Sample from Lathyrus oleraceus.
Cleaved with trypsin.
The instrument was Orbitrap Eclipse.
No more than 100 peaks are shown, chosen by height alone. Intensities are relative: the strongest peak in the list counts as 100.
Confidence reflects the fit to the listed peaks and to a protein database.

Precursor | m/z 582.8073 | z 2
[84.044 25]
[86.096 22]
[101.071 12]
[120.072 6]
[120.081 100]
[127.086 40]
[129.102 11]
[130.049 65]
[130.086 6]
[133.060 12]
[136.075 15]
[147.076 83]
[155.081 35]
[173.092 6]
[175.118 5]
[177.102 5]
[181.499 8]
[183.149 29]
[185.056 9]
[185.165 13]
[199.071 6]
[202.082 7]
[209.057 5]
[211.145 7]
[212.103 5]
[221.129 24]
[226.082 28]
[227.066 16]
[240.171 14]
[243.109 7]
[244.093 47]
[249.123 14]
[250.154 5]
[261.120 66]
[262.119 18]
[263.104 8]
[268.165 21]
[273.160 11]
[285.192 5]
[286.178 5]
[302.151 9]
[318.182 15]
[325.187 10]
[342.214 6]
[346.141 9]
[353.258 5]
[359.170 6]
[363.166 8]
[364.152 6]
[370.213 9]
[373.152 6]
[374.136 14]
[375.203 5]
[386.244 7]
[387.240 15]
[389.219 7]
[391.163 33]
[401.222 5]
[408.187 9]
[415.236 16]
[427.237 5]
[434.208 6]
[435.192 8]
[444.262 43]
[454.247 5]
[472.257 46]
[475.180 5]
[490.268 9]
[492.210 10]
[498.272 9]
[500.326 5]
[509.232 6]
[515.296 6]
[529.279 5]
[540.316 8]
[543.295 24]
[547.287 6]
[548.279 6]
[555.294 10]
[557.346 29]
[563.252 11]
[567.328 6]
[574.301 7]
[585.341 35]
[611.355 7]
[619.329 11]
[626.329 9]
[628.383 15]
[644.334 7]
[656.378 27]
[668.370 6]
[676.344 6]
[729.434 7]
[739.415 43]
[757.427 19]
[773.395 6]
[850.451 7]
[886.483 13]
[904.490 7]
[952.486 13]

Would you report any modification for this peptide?
No, nothing to report.

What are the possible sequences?
GPIGFIATFNQ
Match probability: 0.99

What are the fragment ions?
84.044 (imm(Q-NH3)) | 86.096 (imm(L/I)) | 101.071 (imm(Q)) | 120.081 (imm(F)) | 127.086 (a2) | 130.049 (y1-NH3) | 147.076 (y1) | 155.081 (b2) | 173.092 (internal AT) | 183.149 (internal PI-CO) | 211.145 (internal PI) | 221.129 (internal TF-CO) | 240.171 (a3) | 243.109 (y2-H2O) | 244.093 (y2-NH3) | 249.123 (internal TF) | 250.154 (b3-H2O) | 261.120 (y2) | 262.119 (internal FN) | 268.165 (b3) | 286.178 (internal IAT) | 318.182 (internal IGF) | 325.187 (b4) | 363.166 (internal TFN) | 389.219 (internal GFIA) | 391.163 (y3-NH3) | 408.187 (y3) | 415.236 (internal PIGF) | 444.262 (a5) | 454.247 (b5-H2O) | 472.257 (b5) | 492.210 (y4-NH3) | 509.232 (y4) | 557.346 (a6) | 563.252 (y5-NH3) | 567.328 (b6-H2O) | 574.301 (prec-NH3++) | 585.341 (b6) | 628.383 (a7) | 656.378 (b7) | 729.434 (a8) | 739.415 (b8-H2O) | 757.427 (b8) | 886.483 (b9-H2O) | 904.490 (b9)

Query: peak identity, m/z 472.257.
The peak at m/z 472.257 is b5: the first 5 residues (GPIGF), charge 1+.